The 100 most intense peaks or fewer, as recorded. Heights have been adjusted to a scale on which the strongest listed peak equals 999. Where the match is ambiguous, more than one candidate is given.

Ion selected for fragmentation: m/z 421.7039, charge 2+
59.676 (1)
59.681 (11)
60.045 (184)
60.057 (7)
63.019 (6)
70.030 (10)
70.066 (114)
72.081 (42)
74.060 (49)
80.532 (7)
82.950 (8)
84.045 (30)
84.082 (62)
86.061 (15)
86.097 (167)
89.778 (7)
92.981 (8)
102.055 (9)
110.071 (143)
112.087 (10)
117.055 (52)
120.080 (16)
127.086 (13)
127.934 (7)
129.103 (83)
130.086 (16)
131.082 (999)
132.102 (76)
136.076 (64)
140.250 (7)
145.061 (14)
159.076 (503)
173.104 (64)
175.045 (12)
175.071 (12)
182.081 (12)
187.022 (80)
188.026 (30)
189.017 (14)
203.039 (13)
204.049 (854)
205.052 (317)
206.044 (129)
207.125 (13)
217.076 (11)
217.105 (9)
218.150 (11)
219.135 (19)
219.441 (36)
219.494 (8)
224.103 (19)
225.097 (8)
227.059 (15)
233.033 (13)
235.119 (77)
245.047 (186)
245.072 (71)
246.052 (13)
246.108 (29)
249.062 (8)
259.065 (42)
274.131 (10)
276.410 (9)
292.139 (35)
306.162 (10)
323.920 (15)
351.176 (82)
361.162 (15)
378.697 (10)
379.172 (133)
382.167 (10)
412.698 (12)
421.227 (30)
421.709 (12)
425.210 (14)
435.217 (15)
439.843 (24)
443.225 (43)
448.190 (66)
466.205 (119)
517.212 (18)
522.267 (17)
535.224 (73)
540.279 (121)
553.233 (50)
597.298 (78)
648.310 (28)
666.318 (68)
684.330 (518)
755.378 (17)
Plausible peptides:
1. SASGPHSSL (prob. 99%)
Mods: none | Chemical formula: C34H55N11O14 | Calculated monoisotopic mass: 841.3930 Da | Cleavages seen: 7 of 8 | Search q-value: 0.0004 | From protein: ADP-dependent glucokinase (ADPGK, Q9BRR6) | Organism: Homo sapiens | Neutral mass: 841.393 Da | Order not shown by the fragments: S1-A2
Fragment matches: y1 (132.10), y2 (219.14), y3 (306.16), y4 (443.23), y5 (540.28), y6 (597.30), y7 (684.33), b2 (159.08), b3 (246.11), y4-H2O (425.21), y5-H2O (522.27), y7-H2O (666.32), b5-H2O (382.17), a1 (60.05), a2 (131.08), p-H2O++ (412.70), int. SG (145.06), int. SS (175.07), int. PH-CO (207.13), int. HS (225.10), int. PH (235.12), int. GPH (292.14), int. SGPH (379.17), imm(P) (70.07), imm(L/I) (86.10), imm(H) (110.07)

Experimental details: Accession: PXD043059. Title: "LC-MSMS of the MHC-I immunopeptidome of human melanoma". Sample organism: Homo sapiens. No protease was used to prepare these peptides. The experiment used orbitrap as its mass spectrometer.